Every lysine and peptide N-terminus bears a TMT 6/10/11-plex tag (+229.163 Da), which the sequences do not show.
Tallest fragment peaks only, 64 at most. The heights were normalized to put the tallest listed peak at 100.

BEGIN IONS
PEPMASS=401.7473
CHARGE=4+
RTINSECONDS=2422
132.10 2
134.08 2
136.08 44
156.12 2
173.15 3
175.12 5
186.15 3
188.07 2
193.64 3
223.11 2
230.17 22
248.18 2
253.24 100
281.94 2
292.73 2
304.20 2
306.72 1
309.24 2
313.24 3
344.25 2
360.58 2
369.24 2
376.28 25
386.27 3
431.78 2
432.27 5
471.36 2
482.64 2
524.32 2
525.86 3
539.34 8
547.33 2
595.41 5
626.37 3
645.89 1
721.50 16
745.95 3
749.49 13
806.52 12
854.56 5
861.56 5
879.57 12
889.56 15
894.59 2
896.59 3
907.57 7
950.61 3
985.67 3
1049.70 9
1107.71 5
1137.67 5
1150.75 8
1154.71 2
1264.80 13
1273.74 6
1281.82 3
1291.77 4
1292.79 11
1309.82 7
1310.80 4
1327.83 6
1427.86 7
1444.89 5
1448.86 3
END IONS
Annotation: 376.28 -> y1 | 539.34 -> y2 | 626.37 -> y3 | 386.27 -> b1 | 193.64 -> b1^2 | 306.72 -> b3^2 | 749.49 -> b4 | 806.52 -> b5 | 907.57 -> b6 | 595.41 -> b3-17 | 889.56 -> b6-18 | 524.32 -> b8-18^2 | 471.36 -> a2 | 721.50 -> a4 | 879.57 -> a6 | 136.08 -> immonium Y | 230.17 -> whole tag
Proposed sequence: RIIHGTASYK [very strong]
Mods: only the fixed ones
Elemental formula: C67[13C]8H124N18[15N]2O18
Calculated monoisotopic mass: 1602.9612 Da
Precursor error: -0.7 ppm
Explained intensity: 41%
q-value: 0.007

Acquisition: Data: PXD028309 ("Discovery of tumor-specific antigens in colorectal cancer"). Sample origin: Homo sapiens. The study searches for MHC class I-presented tumor-specific antigens in colorectal cancer using a proteogenomic approach with personalized RNA-seq databases. Immunopeptidomes were profiled from colorectal cancer cell lines (four TMT-multiplexed technical replicates per line) and from patient tumors with matched normal adjacent tissue multiplexed in one run per patient. CHAPS lysis, W6/32 anti-HLA class I immunoprecipitation of MHC I peptides, TMT labeling (TMT6plex cell lines, TMT10plex tissues), C18 desalting; nanoLC C18 106-min gradient, Orbitrap Exploris 480 positive mode DDA top20. Experimental condition: material: colon tissue (tumor and matched normal adjacent tissue); clinical group: colorectal cancer patient; extract: MHC class I immunoprecipitation (W6/32); tmt channels: normal adjacent tissue (126) and tumor (127N). Enzyme used for proteolysis: trypsin. What were the spectra measured on? Orbitrap Exploris 480.